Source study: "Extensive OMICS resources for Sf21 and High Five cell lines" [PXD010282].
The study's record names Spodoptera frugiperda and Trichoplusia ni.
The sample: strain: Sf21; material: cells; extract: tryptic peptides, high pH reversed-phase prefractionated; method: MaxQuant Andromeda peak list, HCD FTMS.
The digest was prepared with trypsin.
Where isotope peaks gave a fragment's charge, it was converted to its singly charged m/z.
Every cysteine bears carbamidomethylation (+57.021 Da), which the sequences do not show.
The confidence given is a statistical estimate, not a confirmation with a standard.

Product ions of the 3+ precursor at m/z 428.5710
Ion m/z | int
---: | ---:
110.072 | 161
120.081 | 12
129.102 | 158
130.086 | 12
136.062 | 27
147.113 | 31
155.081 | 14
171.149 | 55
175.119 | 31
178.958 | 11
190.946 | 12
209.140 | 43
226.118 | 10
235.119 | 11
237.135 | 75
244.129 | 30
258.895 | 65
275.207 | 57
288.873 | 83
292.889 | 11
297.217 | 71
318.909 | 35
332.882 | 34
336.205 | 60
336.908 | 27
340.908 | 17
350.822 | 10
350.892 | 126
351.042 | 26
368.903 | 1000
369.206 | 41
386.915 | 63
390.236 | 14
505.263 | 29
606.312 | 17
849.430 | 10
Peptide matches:
- VVHVTAATDDKK, probability 99%
PTMs: none | Backbone bonds with an ion: 7 of 11 | Measured neutral mass: 1282.691 Da | Residues the ladder does not order: V1-H3, T5-A7
Fragment assignments:
110.072	immonium H
129.102	y1-H2O
336.205	b3
275.207	y2
171.149	a2
147.113	y1
244.129	y4-H2O++
505.263	y4
606.312	y5
390.236	y3
130.086	y1-NH3
849.430	y8